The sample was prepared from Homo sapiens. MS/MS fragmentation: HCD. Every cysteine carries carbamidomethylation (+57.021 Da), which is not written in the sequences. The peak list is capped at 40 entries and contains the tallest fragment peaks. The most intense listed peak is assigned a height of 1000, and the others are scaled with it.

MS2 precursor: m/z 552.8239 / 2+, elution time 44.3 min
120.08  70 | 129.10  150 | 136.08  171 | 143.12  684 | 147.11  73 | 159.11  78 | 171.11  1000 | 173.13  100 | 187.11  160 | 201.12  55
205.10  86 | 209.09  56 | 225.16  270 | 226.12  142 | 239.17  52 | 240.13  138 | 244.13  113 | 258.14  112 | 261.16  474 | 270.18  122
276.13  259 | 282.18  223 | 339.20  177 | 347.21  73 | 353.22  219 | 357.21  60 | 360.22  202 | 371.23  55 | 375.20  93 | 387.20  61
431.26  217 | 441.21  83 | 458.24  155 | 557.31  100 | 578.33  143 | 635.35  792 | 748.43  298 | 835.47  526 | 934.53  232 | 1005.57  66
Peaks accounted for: 147.11 y1 +K, 261.16 y2 +N, 360.22 y3 +V, 431.26 y4 +A, 578.33 y5 +F, 635.35 y6 +G, 748.43 y7 +I, 835.47 y8 +S, 934.53 y9 +V, 1005.57 y10 +A, 171.11 b2 +VA, 270.18 b3 +V, 357.21 b4 +S, 129.10 y1-H2O, 244.13 y2-NH3, 339.20 b4-H2O, 143.12 a2, 159.11 internal VS-CO, 173.13 internal SI-CO, 187.11 internal VS, 201.12 internal SI, 205.10 internal GF, 240.13 internal AVS-H2O, 258.14 internal AVS, 276.13 internal GFA, 371.23 internal AVSI, 375.20 internal GFAV, 120.08 imm F
Leading candidate: VAVSIGFAVNK
Confidence in the match: firm, 99%
Chemical formula: C51H85N13O14 | Mass error: -0.6 ppm | Explained intensity: 80% | Bonds covered: 10 of 10 | Species: Homo sapiens | Measured neutral mass: 1103.633 Da